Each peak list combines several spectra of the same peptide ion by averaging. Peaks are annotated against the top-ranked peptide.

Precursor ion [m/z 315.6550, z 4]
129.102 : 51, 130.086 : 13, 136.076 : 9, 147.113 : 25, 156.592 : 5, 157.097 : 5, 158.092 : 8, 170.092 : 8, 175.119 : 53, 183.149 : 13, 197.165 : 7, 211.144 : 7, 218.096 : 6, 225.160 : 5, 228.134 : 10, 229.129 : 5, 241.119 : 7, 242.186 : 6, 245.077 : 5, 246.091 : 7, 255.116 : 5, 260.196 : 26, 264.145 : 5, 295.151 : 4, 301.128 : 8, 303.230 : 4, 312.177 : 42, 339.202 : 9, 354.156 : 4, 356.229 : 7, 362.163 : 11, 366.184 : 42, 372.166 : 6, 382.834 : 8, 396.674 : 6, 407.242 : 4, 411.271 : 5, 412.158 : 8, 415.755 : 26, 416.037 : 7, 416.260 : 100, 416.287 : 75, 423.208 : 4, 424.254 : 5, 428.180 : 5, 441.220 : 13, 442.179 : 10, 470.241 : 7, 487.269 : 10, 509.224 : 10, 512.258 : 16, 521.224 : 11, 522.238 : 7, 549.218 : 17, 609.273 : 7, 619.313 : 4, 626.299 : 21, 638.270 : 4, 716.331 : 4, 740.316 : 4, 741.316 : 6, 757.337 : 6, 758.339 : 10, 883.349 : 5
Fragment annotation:
- y1 +R, 175.119
- y2 +H, 312.177
- y2 2+, 156.592
- y3 +E, 441.220
- y4 +A, 512.258
- y5 +N, 626.299
- b2 +KL, 242.186
- b3 +N, 356.229
- b4 +M, 487.269
- y1-NH3, 158.092
- y2-NH3, 295.151
- y3-H2O, 423.208
- y5-NH3, 609.273
- b2-NH3, 225.160
- b3-NH3, 339.202
- b4-NH3, 470.241
Interpretation: KLNMM(ox)NAEHR
Chance of being right: 0.70
Not ruled out: KLNM(ox)MNAEHR, 0.25
Source protein: Probable Fe(2+)-trafficking protein (yggX, P0A8P3); Protein positions: 54-63

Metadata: The sample is from Escherichia coli. Dissociation method: HCD.